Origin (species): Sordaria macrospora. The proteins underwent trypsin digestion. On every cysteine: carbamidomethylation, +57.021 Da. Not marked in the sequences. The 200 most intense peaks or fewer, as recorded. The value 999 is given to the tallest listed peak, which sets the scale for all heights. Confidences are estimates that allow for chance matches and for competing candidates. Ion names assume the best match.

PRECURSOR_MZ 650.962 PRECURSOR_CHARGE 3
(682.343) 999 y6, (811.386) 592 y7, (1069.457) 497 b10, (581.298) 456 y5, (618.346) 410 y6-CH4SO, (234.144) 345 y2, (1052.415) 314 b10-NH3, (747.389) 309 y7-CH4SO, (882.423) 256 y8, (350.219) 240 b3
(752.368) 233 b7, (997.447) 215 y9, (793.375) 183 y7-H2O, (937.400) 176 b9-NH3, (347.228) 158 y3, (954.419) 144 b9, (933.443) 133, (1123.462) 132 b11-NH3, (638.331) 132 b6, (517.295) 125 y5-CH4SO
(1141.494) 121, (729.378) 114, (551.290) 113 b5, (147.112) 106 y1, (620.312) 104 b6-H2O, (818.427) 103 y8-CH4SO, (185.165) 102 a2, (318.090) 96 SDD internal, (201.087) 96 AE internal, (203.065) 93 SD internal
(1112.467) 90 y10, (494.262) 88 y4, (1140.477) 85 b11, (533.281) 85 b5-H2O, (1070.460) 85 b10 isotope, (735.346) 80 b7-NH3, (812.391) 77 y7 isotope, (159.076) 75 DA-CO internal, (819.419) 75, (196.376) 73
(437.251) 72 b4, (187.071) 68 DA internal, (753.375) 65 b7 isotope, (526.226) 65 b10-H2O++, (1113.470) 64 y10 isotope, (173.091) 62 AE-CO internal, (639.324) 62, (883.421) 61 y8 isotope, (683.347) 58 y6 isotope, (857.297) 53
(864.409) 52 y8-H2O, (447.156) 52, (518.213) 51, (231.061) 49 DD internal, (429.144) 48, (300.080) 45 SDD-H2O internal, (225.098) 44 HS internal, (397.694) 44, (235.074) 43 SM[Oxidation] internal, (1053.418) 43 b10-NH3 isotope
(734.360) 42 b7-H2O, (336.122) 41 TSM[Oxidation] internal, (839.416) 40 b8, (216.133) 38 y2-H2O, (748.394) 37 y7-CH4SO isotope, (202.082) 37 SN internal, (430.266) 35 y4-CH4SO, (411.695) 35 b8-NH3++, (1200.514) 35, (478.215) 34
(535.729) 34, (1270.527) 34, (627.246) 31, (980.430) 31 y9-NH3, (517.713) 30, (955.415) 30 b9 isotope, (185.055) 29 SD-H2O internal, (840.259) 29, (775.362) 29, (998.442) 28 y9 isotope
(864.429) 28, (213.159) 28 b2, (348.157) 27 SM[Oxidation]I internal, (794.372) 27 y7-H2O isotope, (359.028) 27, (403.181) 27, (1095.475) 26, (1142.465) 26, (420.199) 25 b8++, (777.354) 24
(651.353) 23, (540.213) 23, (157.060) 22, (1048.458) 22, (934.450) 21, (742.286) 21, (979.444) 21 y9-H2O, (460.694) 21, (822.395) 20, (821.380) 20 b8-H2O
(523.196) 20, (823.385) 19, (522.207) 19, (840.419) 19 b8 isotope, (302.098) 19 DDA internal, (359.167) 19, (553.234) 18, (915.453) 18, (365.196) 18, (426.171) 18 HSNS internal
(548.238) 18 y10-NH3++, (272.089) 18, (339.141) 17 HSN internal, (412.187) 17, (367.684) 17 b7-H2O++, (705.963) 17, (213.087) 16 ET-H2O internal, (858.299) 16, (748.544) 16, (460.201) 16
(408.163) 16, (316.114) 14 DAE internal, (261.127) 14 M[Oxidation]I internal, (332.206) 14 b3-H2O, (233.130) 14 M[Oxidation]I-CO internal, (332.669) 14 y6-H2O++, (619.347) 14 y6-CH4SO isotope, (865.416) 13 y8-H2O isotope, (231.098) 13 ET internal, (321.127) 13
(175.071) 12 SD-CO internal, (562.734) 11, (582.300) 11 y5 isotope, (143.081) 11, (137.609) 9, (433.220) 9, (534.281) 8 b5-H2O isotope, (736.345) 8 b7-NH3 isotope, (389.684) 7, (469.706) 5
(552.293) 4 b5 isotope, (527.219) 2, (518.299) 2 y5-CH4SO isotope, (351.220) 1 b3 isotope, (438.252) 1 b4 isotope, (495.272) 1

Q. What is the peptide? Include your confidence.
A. LVHSNSNSDDAETSM[Oxidation]ISK
Estimated confidence: 0.99

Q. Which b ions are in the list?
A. b2, b3, b4, b5, b6, b7, b8, b9, b10 and b11.

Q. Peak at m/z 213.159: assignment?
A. Assignment for m/z 213.159: b2, i.e. the first 2 residues (LV), charge 1+.

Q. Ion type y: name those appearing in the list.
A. y1, y2, y3, y4, y5, y6, y7, y8, y9 and y10.

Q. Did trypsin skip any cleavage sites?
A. No missed cleavages.